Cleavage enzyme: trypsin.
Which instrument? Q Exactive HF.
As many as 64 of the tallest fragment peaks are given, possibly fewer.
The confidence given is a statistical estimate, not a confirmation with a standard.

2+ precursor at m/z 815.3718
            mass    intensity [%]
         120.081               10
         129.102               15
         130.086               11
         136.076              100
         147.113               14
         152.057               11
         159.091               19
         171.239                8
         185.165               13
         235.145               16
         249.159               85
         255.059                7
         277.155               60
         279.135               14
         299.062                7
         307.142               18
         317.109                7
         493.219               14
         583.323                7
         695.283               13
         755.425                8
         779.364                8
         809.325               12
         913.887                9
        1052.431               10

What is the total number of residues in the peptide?
A total of 13 residues.

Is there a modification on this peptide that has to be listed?
The answer is yes: carbamidomethylation on C12.

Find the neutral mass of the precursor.
Neutral mass: 1628.729 Da; formula: (m/z − 1.00728) × 2.

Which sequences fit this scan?
LYVTTGWNSDWC(cam)K 99%

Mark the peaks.
y1-H2O+ at 129.102, y1-NH3+ at 130.086, immonium Y at 136.076, y1+ at 147.113, immonium W at 159.091, a2+ at 249.159, b2+ at 277.155, y2+ at 307.142, int(NSD) at 317.109, y3+ at 493.219, y5+ at 695.283, y6+ at 809.325, y8+ at 1052.431

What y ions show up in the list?
y1, y2, y3, y5, y6 and y8.

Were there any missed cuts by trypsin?
Count: 0.

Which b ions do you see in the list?
b2.

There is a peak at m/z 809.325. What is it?
m/z 809.325 is due to y6+, that is, the last 6 residues (NSDWCK), charge 1+.